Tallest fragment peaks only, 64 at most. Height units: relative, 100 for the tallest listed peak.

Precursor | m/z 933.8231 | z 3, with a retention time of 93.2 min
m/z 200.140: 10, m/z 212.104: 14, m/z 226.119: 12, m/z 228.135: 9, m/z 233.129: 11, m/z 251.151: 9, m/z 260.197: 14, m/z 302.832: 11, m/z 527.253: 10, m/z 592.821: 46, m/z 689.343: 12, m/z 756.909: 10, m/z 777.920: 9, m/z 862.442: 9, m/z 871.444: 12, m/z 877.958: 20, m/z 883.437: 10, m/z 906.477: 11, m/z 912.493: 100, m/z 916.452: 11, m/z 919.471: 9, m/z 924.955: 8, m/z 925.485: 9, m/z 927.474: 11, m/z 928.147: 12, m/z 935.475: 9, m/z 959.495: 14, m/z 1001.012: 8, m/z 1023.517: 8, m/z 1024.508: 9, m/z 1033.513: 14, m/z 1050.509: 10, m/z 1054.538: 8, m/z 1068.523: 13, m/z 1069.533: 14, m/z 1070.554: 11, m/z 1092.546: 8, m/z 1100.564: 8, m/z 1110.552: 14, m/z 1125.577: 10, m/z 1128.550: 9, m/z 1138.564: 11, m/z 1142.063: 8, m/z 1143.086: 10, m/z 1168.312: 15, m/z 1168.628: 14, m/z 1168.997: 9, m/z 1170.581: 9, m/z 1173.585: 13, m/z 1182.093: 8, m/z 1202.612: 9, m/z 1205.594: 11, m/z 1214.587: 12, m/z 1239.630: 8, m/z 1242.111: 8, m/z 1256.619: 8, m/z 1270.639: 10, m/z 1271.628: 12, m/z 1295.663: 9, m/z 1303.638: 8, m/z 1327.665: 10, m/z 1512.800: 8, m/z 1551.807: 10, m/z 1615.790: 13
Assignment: RELVTNRTVDWALAEYM[Oxidation]AFGSLLK
Est. probability: 90%
Chemical formula: C126H199N33O37S; Monoisotopic mass: 2798.4425 Da; Precursor error: +1.8 ppm; Cleavages seen: 8 of 23; Taxon: Mus musculus
Fragment matches: 912.49 is precursor-CH4SO+++, 592.82 is b10++, 877.96 is b15++, 260.20 is y2, 959.50 is b16++, 1068.52 is b18++, 1615.79 is y14, 928.15 is precursor-NH3+++, 1205.59 is b21-NH3++, 1143.09 is y20-NH3++, 1270.64 is b22++, 1024.51 is b17-NH3++, 1170.58 is b20++, 777.92 is b13++, 1092.55 is y19-NH3++, 1142.06 is b19++

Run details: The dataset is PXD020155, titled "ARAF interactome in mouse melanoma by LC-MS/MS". Derived from Mus musculus. The sample: strain: NRAS-mutated mouse melanoma cells; material: cultured melanoma cells; medium: HAM F-12 with 10% fetal bovine serum; extract: anti-ARAF immunoprecipitation, on-bead tryptic digest. Protein digestion was performed with trypsin. The instrument was Q Exactive HF-X, and the fragmentation method was HCD.